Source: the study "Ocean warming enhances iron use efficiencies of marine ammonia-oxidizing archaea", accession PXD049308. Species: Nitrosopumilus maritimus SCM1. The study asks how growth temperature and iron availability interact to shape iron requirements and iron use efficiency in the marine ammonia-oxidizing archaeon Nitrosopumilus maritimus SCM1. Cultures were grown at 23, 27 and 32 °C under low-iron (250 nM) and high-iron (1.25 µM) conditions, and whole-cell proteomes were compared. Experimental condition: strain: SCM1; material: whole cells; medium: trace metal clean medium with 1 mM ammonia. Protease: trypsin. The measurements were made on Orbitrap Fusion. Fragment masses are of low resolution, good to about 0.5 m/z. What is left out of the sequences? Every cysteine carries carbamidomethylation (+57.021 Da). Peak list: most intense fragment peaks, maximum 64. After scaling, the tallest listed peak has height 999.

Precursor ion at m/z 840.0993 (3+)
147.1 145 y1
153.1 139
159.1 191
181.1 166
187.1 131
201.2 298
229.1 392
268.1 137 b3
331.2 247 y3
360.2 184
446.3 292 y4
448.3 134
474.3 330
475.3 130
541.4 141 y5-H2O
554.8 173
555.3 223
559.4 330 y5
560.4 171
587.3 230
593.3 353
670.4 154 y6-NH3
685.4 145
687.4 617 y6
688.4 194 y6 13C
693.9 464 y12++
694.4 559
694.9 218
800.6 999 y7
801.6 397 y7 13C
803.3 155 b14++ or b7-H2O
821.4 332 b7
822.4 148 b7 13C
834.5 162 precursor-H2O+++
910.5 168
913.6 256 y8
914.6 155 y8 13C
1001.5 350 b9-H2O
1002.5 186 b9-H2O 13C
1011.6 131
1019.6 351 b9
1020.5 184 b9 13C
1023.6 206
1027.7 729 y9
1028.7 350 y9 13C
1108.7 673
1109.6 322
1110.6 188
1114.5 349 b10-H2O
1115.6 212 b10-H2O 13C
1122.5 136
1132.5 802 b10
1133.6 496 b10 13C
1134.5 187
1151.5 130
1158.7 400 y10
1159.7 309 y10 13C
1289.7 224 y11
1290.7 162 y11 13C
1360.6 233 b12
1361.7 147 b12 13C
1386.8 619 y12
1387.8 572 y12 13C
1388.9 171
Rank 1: GPIYCTEPTLPMMNLIQLDAIK
ID confidence: 99%
Next best: none in contention
Modifications: only the fixed ones; Elemental formula: C112H184N26O33S3; Monoisotopic mass: 2517.2681 Da; Mass error: +3.2 ppm; Intensity explained: 65%; Bond coverage: 14 of 21; Source protein: Transcription termination factor FttA (fttA, A9A2U6); Position in protein: 270-291; Taxon: Nitrosopumilus maritimus; Residues the ladder does not order: G1-I3, Y4-E7, P8-T9, A20-I21